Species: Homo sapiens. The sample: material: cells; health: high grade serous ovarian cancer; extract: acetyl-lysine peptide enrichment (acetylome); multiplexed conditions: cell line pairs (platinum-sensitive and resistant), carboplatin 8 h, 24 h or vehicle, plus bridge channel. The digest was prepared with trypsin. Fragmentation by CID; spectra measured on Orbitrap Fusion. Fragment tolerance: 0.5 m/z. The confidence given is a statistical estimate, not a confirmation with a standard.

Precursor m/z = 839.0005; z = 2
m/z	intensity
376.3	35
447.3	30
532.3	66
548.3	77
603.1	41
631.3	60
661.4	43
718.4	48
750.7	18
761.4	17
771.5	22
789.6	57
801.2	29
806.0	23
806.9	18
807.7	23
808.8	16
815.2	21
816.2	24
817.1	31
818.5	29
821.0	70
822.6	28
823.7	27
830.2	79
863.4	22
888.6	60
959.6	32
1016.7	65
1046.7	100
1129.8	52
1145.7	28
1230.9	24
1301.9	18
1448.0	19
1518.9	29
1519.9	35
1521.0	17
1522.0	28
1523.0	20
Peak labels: 447.3 y2 +AK(+229.16), 548.3 y3 +T, 661.4 y4 +I, 888.6 y6 +GK(+42.01), 959.6 y7 +A, 1046.7 y8 +S, 1145.7 y9 +V, 532.3 b3 +(+229.16)-SSQ, 631.3 b4 +V, 718.4 b5 +S, 1016.7 b8 +AGK(+42.01), 1129.8 b9 +I, 1230.9 b10 +T, 1301.9 b11 +A, 771.5 b6-H2O, 761.4 a6, 818.5 a7, 376.3 y1 or a2, 830.2 prec-H2O++
Proposed sequence: (+229.16)-SSQVSAGK(+42.01)ITAK(+229.16), 99%
Molecular formula: C67[13C]8H131N17[15N]2O23
Intensity explained: 60%
Cleavages seen: 8 of 11
Source protein: Threonine aspartase 1 (TASP1, Q9H6P5)
Residues: 17-28
Observed mass: 1675.986 Da
Residues the ladder does not order: S1-Q3, G7-K8